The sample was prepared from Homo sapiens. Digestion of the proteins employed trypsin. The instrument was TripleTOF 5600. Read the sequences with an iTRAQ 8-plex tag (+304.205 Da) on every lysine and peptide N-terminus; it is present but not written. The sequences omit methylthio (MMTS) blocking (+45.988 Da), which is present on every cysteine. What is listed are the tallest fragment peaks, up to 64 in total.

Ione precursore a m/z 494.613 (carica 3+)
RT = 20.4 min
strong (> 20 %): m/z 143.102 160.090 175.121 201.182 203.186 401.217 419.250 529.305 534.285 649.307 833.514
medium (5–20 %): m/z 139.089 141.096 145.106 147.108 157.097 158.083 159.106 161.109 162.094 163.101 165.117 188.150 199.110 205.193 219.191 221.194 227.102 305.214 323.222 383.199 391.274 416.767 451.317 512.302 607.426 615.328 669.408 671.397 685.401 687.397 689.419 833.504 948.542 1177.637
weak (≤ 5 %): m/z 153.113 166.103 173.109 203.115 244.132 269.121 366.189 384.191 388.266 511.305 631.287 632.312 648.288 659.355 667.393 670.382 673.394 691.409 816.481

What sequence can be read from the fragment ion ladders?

With a charge of 3+, the precursor at m/z 494.613 amounts to 1480.817 Da as a neutral molecule.

In the y series, reading runs from the C-terminus and begins at water plus a proton (19.018):
y1 451.317: +432.299 = K(+304.21)
y2 607.426: +156.109 = R
y4 833.514: +226.088 = possibly E + P
y5 948.542: +115.028 = D
From the last y ion to the whole peptide (MH+): 533.28 = possibly D + N, after taking off the terminal +304.21

The b ions, taken from the N-terminus, build up from a proton (1.007):
b1 419.250: +418.243 = N with the terminal +304.21
b2 534.285: +115.035 = D
b3 649.307: +115.022 = D

Putting the steps together: NDD[226.088]RK. This is not a full sequence.

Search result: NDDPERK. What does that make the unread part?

Gap 226.088 -> PE (226.095)
The whole peptide comes to 1480.810 Da, against 1480.817 measured.

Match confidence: 95%
Ion assignments: cleaved tag 305.21; b1 419.25; y1 451.32; b2 534.29; y2 607.43; b3-H2O 631.29; b3 649.31; y4-NH3 816.48; y4 833.51; y5 948.54